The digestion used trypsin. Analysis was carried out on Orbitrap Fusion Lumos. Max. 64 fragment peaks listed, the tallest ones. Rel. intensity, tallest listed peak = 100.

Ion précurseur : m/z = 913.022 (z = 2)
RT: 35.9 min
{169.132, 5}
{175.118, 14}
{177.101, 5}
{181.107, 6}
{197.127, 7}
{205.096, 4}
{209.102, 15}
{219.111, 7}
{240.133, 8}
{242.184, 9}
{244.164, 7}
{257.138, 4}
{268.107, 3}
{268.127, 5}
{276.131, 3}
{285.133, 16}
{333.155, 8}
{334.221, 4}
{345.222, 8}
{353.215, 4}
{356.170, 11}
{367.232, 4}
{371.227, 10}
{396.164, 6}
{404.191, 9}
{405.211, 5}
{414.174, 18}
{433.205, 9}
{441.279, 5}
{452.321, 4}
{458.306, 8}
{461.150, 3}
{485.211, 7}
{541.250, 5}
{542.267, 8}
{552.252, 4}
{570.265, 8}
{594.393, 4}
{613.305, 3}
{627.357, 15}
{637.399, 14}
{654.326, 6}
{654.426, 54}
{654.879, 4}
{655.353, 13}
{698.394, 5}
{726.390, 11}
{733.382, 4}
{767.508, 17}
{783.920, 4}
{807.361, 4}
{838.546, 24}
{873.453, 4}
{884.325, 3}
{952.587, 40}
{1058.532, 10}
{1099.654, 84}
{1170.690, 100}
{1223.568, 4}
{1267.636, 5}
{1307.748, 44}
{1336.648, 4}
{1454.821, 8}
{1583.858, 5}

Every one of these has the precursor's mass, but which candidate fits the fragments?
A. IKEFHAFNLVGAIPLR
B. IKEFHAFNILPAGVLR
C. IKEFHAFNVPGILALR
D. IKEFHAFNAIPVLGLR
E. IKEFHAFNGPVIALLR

D; IKEFHAFNAIPVLGLR.

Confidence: almost certain
Fragment matches:
- 169.132: internal PV-CO
- 175.118: y1
- 181.107: internal HA-CO
- 197.127: internal PV
- 209.102: internal HA
- 219.111: internal AF
- 242.184: b2
- 257.138: internal FH-CO
- 285.133: internal FH
- 333.155: internal AFN
- 345.222: y3
- 353.215: b3-H2O
- 356.170: internal FHA
- 367.232: internal PVLG
- 371.227: b3
- 396.164: internal EFH-H2O
- 404.191: internal AFNA
- 405.211: internal KEF
- 414.174: internal EFH
- 441.279: y4-NH3
- 458.306: y4
- 485.211: internal EFHA
- 542.267: internal KEFH
- 627.357: a5
- 637.399: y6-NH3
- 654.426: y6
- 655.353: b5
- 698.394: a6
- 726.390: b6
- 767.508: y7
- 783.920: y14-NH3²⁺
- 838.546: y8
- 873.453: b7
- 952.587: y9
- 1058.532: b9
- 1099.654: y10
- 1170.690: y11
- 1307.748: y12
- 1454.821: y13
- 1583.858: y14